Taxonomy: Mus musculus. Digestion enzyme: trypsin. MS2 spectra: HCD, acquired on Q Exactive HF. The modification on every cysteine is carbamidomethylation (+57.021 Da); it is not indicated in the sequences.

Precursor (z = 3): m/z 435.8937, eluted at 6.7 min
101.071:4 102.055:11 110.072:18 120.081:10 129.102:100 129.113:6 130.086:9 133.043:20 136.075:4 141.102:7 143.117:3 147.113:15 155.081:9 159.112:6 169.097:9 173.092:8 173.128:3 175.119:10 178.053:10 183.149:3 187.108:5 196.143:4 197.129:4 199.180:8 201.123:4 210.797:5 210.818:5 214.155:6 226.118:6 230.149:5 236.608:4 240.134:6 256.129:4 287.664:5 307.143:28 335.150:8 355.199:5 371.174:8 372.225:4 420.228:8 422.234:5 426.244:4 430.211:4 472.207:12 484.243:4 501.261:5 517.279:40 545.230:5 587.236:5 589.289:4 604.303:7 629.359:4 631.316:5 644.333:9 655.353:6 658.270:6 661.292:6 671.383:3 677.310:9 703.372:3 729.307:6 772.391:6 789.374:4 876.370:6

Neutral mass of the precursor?
From (m/z − 1.00728) × 3 we get 1304.659 Da.

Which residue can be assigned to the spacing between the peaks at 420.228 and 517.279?
The difference is 97.051, which corresponds to proline (P), residue mass 97.053.

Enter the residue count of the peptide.
Number of residues: 11.

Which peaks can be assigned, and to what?
Imm-E: 102.06
y1-H2O+: 129.10
y1-NH3+: 130.09
Imm-C(cam): 133.04
y1+: 147.11
b2-NH3+: 169.10
b3-NH3+: 256.13
y2+: 307.14
b4-NH3+: 355.20
internal CPL: 371.17
b4+: 372.23
y3+: 420.23
b5-NH3+: 484.24
b5+: 501.26
y4+: 517.28
y10++: 589.29
b6+: 629.36
y5+: 677.31

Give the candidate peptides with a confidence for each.
#1 KGSVEKCPLCK (prob. 99%)

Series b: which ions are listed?
b4, b5 and b6.